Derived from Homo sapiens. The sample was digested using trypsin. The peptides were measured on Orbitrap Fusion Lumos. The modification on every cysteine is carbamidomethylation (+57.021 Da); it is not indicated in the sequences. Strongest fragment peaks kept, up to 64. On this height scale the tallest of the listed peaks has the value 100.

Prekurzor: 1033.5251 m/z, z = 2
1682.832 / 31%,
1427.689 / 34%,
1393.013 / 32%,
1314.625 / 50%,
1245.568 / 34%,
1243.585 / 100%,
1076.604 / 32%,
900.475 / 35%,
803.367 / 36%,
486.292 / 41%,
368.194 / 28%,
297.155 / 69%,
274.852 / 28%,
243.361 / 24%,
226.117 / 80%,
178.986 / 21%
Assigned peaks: 226.12 [b2] | 297.16 [b3] | 368.19 [b4] | 486.29 [y4] | 900.48 [y8] | 1243.59 [y11] | 1314.63 [y12] | 1427.69 [y13]
Call: PQAAASLLAPMDVGEEPLEK
Confidence in the match: probable, 90%
Monoisotopic mass: 2065.0402 Da
Precursor error: -2.2 ppm
Matched intensity: 65%
Organism: Homo sapiens
Termini: one end was not made by the enzyme